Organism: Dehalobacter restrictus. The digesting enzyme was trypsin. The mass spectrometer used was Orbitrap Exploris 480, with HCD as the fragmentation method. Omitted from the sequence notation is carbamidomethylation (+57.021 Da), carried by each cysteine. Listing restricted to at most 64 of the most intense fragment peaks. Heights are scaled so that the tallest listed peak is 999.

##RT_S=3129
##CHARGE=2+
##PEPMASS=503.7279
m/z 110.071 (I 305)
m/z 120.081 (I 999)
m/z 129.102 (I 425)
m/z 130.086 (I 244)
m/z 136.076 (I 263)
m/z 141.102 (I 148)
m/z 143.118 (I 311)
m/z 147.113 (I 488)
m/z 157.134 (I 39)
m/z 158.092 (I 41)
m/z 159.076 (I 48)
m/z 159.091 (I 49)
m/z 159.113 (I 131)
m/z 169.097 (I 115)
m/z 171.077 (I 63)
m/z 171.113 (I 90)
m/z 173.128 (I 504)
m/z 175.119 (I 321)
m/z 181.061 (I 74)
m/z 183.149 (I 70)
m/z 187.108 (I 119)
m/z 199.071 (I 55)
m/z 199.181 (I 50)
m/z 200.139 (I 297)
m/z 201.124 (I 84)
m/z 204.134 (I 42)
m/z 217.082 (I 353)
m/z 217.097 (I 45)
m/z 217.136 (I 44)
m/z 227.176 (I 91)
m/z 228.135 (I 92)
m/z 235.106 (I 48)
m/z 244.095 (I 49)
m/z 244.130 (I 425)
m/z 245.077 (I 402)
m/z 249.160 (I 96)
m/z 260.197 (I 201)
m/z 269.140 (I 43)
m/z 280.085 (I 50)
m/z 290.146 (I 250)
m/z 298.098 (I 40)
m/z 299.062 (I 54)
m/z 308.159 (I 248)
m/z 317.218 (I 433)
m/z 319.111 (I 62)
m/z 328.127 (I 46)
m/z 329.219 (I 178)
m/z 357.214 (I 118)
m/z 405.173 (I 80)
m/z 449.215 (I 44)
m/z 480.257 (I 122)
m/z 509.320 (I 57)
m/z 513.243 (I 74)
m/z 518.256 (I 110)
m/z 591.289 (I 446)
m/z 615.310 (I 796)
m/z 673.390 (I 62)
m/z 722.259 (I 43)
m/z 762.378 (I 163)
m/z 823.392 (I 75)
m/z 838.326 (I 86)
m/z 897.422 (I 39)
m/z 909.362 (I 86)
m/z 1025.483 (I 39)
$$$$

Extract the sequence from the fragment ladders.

The precursor, m/z 503.7279 with charge state 2+, has neutral mass 1005.441 Da.

y series, read from the C-terminus, beginning at water plus a proton (19.018):
y1 175.119: +156.101 = R
y2 290.146: +115.027 = D
y3 405.173: +115.027 = D
y4 518.256: +113.083 = L/I
y5 615.310: +97.054 = P
y6 762.378: +147.068 = F
How far from the last y ion to MH+? 244.07 = tentatively D + E, or M(+15.99) + P, order unknown

So far the sequence reads (244.07 Da)FPLDDR, with masses in place of the unread parts. Mass does not tell L from I, so L stands for either.

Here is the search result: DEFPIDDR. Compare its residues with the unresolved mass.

244.07: DE, 244.070 by calculation
Its calculated mass is 1005.440 Da, and the precursor gives 1005.441.

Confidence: confident, 99%
Interpreted peaks: F immonium = 120.081; y1-NH3 = 158.092; y1 = 175.119; a2 = 217.082; b2 = 245.077; y2 = 290.146; y5^2+ = 308.159; y3 = 405.173; y4 = 518.256; y5 = 615.310; y6 = 762.378